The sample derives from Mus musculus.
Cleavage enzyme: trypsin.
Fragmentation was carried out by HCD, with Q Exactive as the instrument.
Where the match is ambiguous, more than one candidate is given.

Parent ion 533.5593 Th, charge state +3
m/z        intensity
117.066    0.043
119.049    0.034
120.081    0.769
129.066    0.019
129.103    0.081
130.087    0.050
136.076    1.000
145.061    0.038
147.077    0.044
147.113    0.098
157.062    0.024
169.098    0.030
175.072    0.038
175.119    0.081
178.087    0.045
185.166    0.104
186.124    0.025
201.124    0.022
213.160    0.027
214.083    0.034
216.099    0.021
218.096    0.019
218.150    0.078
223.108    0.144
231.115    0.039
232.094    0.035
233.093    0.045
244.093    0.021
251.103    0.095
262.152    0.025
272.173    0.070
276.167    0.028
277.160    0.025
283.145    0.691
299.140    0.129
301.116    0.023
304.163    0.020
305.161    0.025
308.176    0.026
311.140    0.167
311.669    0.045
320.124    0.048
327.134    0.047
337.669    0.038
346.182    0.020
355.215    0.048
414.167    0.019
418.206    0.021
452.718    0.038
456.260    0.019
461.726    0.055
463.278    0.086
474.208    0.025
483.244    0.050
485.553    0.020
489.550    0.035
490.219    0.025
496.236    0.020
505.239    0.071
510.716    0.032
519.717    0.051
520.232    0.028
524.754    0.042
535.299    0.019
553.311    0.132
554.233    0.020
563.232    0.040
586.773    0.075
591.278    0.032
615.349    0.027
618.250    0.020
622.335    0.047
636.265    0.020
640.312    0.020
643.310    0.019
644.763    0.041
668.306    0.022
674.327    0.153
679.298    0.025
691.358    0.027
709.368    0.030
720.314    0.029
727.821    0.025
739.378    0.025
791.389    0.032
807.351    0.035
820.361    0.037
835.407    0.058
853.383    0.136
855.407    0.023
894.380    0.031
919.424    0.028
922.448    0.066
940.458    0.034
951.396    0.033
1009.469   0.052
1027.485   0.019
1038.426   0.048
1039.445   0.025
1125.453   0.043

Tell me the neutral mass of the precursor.
That works out to 1597.656 Da: (m/z − 1.00728) × 3.

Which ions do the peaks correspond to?
147.11 y(1) +K | 218.15 y(2) +A | 355.22 y(3) +H | 456.26 y(4) +T | 553.31 y(5) +P | 277.16 y(5) 2+ | 720.31 y(6) +S(ph) | 807.35 y(7) +S | 894.38 y(8) +S | 951.40 y(9) +G | 1038.43 y(10) +S | 519.72 y(10) 2+ | 1125.45 y(11) +S | 563.23 y(11) 2+ | 644.76 y(12) 2+ +Y | 311.14 b(2) +FY | 474.21 b(3) +Y | 129.10 y(1)-H2O | 130.09 y(1)-NH3 | 201.12 y(2)-NH3 | 535.30 y(5)-H2O | 622.34 y(6)-H3PO4 | 311.67 y(6)-H3PO4 2+ | 709.37 y(7)-H3PO4 | 940.46 y(10)-H3PO4 | 510.72 y(10)-H2O 2+ | 1027.49 y(11)-H3PO4 | 554.23 y(11)-H2O 2+ | 283.15 a(2) | 117.07 internal SG-CO | 145.06 internal SG | 147.08 internal SS-CO | 157.06 internal SS-H2O | 175.07 internal SS | 214.08 internal SSG-H2O | 223.11 internal YS-CO | 232.09 internal SSG | 233.09 internal YS-H2O | 251.10 internal YS | 299.14 internal YY-CO | 327.13 internal YY | 414.17 internal YYS | 120.08 imm F | 136.08 imm Y

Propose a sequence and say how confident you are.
{"FYYSSGSSS(ph)PTHAK": "confident"}

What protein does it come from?
Claudin-11 (Cldn11, Q60771), residues 190 to 203.

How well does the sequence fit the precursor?
Since the calculated m/z is 533.5556, the error works out to +6.9 ppm.

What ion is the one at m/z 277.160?
That's y(5) 2+ at m/z 277.160, in other words the last 5 residues (PTHAK), charge 2+.

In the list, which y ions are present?
y1, y2, y3, y4, y5, y6, y7, y8, y9, y10, y11 and y12.